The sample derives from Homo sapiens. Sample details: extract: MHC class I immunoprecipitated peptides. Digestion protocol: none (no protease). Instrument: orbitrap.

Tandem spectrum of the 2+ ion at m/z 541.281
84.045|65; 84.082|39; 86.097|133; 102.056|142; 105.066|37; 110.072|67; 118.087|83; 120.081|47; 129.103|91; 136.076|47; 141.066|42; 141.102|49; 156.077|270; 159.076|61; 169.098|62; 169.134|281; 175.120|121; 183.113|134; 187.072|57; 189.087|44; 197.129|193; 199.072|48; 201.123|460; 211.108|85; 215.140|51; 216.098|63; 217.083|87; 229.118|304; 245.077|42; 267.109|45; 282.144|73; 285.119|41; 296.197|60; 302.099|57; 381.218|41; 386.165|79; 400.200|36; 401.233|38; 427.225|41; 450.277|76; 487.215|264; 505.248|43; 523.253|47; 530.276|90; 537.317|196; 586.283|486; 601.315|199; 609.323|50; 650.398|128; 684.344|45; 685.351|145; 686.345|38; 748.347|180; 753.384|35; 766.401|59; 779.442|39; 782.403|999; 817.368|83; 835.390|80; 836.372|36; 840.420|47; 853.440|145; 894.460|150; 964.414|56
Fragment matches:
mz,ion
156.077,y1 +H
285.119,y2 +E
386.165,y3 +T
487.215,y4 +T
586.283,y5 +V
685.351,y6 +V
782.403,y7 +P
853.440,y8 +A
427.225,y8++
229.118,b2 +EV
267.109,y2-H2O
211.108,b2-H2O
282.144,b3-H2O
102.056,a1
201.123,a2
141.102,int(AP-CO)
169.098,int(AP)
169.134,int(PV-CO)
197.129,int(PV)
296.197,int(PVV)
84.045,imm. E-H2O
110.072,imm. H
What it could be:
#1 EVAPVVTTEH	0.99
PTMs: none
Share of listed intensity explained: 59%
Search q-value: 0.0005
Neutral mass: 1080.547 Da
Residues the ladder does not order: E1-V2